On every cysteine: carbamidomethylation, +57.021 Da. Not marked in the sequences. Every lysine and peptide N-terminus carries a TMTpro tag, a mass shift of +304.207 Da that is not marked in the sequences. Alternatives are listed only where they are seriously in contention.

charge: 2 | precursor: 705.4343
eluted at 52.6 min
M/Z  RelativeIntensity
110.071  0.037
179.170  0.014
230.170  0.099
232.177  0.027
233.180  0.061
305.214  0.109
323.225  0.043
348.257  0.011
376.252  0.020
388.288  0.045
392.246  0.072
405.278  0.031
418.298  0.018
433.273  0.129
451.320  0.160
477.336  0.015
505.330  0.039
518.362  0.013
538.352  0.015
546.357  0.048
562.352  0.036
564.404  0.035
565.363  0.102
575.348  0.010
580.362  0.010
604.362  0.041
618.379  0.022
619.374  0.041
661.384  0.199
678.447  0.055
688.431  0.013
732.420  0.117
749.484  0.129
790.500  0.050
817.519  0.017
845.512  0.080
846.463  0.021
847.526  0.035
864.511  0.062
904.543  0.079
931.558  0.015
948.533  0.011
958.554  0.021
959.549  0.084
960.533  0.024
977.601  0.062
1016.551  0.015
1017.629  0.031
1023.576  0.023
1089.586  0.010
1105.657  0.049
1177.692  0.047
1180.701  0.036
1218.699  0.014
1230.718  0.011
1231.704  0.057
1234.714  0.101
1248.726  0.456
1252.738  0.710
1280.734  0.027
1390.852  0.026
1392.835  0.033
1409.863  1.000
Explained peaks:
ion	m/z
intact tag	305.214
a1	405.278
b1	433.273
y1	451.320
a2	518.362
b2	546.357
y2	565.363
b3	661.384
y3	678.447
b4	732.420
y4	749.484
b5	845.512
y5	864.511
a6	931.558
b6	959.549
y6	977.601
precursor	1409.863
Match: QLDALNK [50%] / QLDAINK [50%]
The I/L forms fit the peaks equally well.
Observed mass: 1408.854 Da

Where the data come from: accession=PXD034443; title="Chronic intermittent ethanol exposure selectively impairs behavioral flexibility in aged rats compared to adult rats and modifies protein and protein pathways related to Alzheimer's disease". Sampled organism(s): Rattus norvegicus. Sample details: material: hippocampus; time: aged (70 weeks old at start); tmt mix: ethanol gavage and water gavage rats; fraction: 6. Digestion enzyme: trypsin. Instrument used: Q Exactive HF.